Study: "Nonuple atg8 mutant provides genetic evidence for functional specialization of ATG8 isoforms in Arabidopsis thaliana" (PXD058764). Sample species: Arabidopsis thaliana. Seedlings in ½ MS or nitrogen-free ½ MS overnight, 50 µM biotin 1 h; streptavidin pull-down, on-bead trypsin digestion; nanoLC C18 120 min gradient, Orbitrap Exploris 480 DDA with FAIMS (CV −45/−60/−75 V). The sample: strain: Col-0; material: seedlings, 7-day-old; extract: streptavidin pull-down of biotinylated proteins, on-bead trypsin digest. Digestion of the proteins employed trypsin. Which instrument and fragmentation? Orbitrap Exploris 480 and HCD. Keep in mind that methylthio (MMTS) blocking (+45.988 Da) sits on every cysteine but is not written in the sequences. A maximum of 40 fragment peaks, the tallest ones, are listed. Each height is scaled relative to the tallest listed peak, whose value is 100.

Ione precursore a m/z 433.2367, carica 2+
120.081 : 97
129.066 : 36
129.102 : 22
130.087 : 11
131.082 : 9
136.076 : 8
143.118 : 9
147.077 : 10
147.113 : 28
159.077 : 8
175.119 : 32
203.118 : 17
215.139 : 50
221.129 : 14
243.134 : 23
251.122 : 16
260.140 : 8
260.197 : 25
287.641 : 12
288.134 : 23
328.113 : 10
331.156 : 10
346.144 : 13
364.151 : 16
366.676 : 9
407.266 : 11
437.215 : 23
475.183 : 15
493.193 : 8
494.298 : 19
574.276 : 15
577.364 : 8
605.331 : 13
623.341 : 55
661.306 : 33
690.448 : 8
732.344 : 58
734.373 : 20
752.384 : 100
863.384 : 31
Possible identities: {"IEESFIK": "99%"}
Modifications: none; Elemental formula: C40H64N8O13; Matched intensity: 53%; Cleavages seen: 6 of 6; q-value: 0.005; Measured neutral mass: 864.459 Da; Order not fixed by the main ion series: none
Ions assigned: 120.08 = immonium F | 129.10 = y1-H2O | 130.09 = y1-NH3 | 147.11 = y1 | 215.14 = a2 | 243.13 = b2 | 260.20 = y2 | 364.15 = int ESF | 407.27 = y3 | 493.19 = int EESF | 494.30 = y4 | 605.33 = y5-H2O | 623.34 = y5 | 734.37 = y6-H2O | 752.38 = y6